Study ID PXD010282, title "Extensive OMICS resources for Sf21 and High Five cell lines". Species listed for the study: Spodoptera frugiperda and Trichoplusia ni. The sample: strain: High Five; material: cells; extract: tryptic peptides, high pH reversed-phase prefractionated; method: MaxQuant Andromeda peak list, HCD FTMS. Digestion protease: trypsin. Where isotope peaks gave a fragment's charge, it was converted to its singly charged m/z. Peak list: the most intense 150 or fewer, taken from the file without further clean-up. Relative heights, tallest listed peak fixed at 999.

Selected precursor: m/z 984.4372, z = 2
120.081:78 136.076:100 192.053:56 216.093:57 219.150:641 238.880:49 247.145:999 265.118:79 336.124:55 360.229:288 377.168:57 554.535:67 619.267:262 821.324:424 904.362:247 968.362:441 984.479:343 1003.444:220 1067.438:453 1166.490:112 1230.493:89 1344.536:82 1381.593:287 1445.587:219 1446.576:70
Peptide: VFLYTNYVM[Oxidation]SDNQDDK (near certain)
Mods: oxidation on M9 | Elemental formula: C86H126N20O31S | Calculated mass: 1966.8619 Da | Intensity explained: 84% | Bonds covered: 10 of 15 | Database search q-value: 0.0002
Interpreted peaks: 120.081 is imm F, 136.076 is imm Y, 219.150 is a2+, 247.145 is b2+, 265.118 is YT internal, 360.229 is b3+, 377.168 is y3+, 619.267 is y5+, 821.324 is y7+, 904.362 is y8-CH4SO+, 968.362 is y8+, 1067.438 is y9+, 1166.490 is y10-CH4SO+, 1230.493 is y10+, 1344.536 is y11+, 1381.593 is y12-CH4SO+, 1445.587 is y12+